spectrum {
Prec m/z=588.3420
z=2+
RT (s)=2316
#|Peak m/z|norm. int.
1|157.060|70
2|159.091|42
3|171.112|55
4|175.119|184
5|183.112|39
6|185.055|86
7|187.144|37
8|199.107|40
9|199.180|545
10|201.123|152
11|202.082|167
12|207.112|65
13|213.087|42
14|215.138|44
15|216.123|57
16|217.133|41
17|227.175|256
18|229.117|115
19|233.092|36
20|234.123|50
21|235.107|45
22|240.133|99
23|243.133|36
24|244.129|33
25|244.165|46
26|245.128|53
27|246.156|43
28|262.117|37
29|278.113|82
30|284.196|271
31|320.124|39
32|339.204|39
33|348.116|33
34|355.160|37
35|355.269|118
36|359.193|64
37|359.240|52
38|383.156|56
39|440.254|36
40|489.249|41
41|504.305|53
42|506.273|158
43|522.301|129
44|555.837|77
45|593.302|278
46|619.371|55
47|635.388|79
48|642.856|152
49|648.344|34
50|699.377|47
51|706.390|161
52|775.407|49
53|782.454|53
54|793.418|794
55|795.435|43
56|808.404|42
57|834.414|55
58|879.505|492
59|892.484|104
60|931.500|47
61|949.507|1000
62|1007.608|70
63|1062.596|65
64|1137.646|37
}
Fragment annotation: 171.112 internal-LG; 175.119 y1; 183.112 internal-SL-H2O; 199.180 a2; 201.123 internal-SL; 207.112 internal-FS-CO; 217.133 internal-PF-CO; 227.175 b2; 235.107 internal-FS; 244.129 internal-GVS; 245.128 internal-PF; 284.196 b3; 489.249 y4-NH3; 506.273 y4; 593.302 y5; 706.390 y6; 775.407 y7-H2O; 793.418 y7; 892.484 y8; 931.500 y9-H2O; 949.507 y9; 1062.596 y10
Best match: LLGVSLSPFSR
Confidence: 99%
Competing matches: none close
Precursor error: -1.3 ppm; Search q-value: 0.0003; Order not fixed by the main ion series: P8-S10
Further peaks fit a co-eluting peptide: SNYNFEKPFLYLAR, 3+, precursor 587.97. Ions: 202.082 b2; 246.156 y2; 359.240 y3; 522.301 y4; 635.388 y5; 782.454 y6; 879.505 y7

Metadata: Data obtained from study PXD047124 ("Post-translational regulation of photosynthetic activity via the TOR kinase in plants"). The sample is from Nicotiana benthamiana. Sample details: material: leaf; treatment: biotin labelling; time: 2 h; extract: streptavidin enrichment of biotinylated proteins. The peptides result from digestion with trypsin. Instrument: Q Exactive, HCD.